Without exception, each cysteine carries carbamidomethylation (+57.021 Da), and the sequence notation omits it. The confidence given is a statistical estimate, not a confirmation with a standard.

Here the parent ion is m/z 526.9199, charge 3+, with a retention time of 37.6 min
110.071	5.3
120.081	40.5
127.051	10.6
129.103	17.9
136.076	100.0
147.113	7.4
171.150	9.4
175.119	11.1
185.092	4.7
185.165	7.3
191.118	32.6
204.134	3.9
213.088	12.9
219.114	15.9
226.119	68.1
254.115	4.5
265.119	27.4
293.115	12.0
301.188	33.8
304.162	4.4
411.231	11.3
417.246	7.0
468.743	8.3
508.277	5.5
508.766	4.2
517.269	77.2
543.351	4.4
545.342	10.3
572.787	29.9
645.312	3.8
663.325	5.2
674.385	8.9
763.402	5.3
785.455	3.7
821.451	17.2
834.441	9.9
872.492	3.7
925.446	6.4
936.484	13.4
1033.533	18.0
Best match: D[-18.0106]GVYEPDFEKLER
Match probability: 0.80
Not ruled out: DGVYE[-18.0106]PDFEKLER (0.05)
These differ only in where the modification sits.
Precursor neutral mass: 1577.738 Da
Peak annotations under the best match: 175.119 [y1] | 304.162 [y2] | 417.246 [y3] | 545.342 [y4] | 674.385 [y5] | 821.451 [y6] | 411.231 [y6++] | 936.484 [y7] | 468.743 [y7++] | 1033.533 [y8] | 517.269 [y8++] | 663.325 [y10++] | 254.115 [b3] | 572.787 [y9-H2O++] | 127.051 [a2] | 226.119 [a3] | 185.092 [int PD-CO] | 213.088 [int PD] | 265.119 [int YE-CO] | 293.115 [int YE] | 120.081 [F immonium] | 136.076 [Y immonium]

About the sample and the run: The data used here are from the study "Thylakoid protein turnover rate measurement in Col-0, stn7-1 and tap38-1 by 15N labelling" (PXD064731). The sample material stems from Arabidopsis thaliana. Recorded for this sample: strain: Col-0; genotype: wild type; treatment: 15N metabolic labelling. The protease here was trypsin. Mass spectrometer Orbitrap Exploris 240, fragmentation HCD.